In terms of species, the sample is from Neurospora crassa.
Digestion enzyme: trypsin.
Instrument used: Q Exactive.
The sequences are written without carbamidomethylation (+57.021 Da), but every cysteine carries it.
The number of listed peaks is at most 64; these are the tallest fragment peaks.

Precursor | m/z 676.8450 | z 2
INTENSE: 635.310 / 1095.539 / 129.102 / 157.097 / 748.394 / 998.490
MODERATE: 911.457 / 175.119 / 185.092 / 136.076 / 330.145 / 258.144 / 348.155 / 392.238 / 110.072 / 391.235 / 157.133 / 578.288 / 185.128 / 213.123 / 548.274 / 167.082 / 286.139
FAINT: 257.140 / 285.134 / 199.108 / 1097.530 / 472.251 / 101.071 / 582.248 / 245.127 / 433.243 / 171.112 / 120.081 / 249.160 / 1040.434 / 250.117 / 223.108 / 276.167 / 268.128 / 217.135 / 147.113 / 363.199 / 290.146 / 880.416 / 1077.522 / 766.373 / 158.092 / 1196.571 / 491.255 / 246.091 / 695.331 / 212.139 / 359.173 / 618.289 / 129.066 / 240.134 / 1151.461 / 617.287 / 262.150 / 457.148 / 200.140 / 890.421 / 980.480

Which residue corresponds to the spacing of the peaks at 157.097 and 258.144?
The residue matching the gap of 101.047 is threonine (T), residue mass 101.048.

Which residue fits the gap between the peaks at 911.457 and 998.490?
Gap of 87.033 observed, consistent with residue mass 87.032 for serine (S).

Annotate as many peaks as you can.
y1	175.119
y2	262.150
y3	363.199
y4	491.255
y5	578.288
y6	635.310
y7	748.394
y8	911.457
y9	998.490
y10	1095.539
y10++	548.274
b2	157.097
b3	258.144
y1-NH3	158.092
y2-NH3	245.127
y6-NH3	618.289
y9-H2O	980.480
y10-H2O	1077.522
b3-H2O	240.134
a2	129.102
internal PS-H2O	167.082
internal LG	171.112
internal PS	185.092
internal TP	199.108
internal TPS-H2O	268.128
internal TPS	286.139
internal PSY-H2O	330.145
internal PSY	348.155
Q immonium	101.071
Y immonium	136.076

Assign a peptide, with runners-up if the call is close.
GVTPSYLGSQTSR
Confidence: confident, 99%

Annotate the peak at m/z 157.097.
The ion at m/z 157.097 is b2, corresponding to the first 2 residues (GV), charge 1+.

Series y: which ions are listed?
y1, y2, y3, y4, y5, y6, y7, y8, y9 and y10.

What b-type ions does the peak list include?
b2 and b3.